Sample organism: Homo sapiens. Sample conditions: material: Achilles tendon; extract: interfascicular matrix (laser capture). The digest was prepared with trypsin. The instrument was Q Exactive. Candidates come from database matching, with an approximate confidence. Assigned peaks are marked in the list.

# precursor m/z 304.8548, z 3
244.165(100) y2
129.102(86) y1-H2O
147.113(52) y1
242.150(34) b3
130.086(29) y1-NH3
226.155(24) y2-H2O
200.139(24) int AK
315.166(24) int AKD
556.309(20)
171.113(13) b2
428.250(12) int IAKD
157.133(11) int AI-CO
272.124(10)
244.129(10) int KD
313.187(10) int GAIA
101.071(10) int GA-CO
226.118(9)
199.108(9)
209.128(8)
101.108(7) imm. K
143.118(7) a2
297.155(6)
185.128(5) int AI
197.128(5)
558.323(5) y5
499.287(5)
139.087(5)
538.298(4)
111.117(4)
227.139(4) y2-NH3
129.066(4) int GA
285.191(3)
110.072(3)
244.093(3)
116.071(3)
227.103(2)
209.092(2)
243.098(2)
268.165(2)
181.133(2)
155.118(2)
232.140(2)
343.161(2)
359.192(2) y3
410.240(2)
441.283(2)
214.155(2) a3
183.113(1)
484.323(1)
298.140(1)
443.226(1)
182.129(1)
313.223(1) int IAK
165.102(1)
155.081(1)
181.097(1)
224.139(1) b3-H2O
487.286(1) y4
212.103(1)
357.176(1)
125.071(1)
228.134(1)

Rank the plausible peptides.
LGAIAKDPK - 99%

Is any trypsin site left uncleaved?
1, after K6.

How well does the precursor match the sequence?
From the calculated m/z, 304.8553, an error of -1.6 ppm follows.

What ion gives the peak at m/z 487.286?
The peak at m/z 487.286 belongs to y4, i.e. the last 4 residues (KDPK), charge 1+.

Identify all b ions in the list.
b2 and b3.